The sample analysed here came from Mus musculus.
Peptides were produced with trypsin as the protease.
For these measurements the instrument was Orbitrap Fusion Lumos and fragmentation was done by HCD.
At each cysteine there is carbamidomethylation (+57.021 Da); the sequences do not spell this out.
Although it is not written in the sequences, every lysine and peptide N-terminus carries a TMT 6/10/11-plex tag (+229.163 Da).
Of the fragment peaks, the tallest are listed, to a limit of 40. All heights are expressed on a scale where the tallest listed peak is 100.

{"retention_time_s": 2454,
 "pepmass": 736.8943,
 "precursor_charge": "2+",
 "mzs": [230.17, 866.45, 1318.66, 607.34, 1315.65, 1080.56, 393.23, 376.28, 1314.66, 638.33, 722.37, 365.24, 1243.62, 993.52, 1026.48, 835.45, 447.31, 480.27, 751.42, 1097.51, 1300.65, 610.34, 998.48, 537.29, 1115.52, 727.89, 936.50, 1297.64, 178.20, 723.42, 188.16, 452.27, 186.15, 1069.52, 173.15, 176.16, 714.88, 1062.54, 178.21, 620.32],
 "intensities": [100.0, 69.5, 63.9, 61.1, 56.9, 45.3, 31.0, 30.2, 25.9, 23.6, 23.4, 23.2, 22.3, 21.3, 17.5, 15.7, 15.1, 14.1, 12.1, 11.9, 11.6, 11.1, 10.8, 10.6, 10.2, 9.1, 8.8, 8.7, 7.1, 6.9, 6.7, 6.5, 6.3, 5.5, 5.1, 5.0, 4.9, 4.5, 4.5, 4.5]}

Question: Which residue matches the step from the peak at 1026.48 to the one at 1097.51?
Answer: gap=71.03; residue=alanine (A); residue mass=71.04

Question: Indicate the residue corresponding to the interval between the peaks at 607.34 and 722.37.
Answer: Peak-to-peak difference 115.03; matches aspartate (D), residue mass 115.03.

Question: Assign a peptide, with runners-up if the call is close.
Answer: YSGTLDCAK 0.99

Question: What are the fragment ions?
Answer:
mz,ion
230.17,tag ion
866.45,b6
607.34,y3
1080.56,y8
393.23,b1
376.28,y1
638.33,b4
722.37,y4
365.24,a1
993.52,y7
1026.48,b7
835.45,y5
447.31,y2
480.27,b2
751.42,b5
1097.51,b8
610.34,a4
998.48,a7
537.29,b3
727.89,prec-H2O(2+)
936.50,y6
723.42,a5
452.27,a2
1069.52,a8
1062.54,y8-H2O
620.32,b4-H2O

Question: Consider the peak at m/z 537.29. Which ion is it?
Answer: The signal at m/z 537.29 is annotated b3: the first 3 residues (YSG), charge 1+.